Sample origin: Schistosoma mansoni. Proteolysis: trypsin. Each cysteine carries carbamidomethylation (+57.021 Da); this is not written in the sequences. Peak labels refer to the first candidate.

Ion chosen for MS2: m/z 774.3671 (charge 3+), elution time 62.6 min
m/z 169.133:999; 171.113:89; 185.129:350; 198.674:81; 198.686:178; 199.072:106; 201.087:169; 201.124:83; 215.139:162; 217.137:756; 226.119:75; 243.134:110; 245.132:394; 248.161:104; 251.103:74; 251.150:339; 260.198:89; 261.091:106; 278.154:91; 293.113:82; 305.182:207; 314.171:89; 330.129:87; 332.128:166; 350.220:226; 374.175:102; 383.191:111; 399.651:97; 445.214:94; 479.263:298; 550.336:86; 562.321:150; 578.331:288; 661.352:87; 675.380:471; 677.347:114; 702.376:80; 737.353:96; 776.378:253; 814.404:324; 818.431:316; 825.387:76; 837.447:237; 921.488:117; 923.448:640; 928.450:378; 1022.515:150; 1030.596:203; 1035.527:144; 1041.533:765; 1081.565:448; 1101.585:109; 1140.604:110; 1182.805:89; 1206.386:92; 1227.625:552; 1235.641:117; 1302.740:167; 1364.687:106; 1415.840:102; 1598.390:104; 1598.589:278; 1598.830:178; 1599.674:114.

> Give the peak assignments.
1041.533 [y10]; 217.137 [a2]; 1227.625 [y12]; 245.132 [b2]; 928.450 [y9]; 814.404 [y8]; 305.182 [y3]; 332.128 [internal MEA]; 562.321 [y6]; 677.347 [y7]; 1140.604 [y11]; 374.175 [b3]; 445.214 [b4]; 314.171 [internal EAI]; 201.124 [y2-NH3]

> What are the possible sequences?
LMEAIEDYESVLNHDTGVSAK, very strong

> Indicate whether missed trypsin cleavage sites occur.
Zero missed sites.

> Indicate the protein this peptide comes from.
Putative DNAj (Hsp40) homolog, subfamily C, member (G4V985), residues 114 to 134.

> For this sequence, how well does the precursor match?
Error in ppm: -4.2 (calculated m/z 774.3704).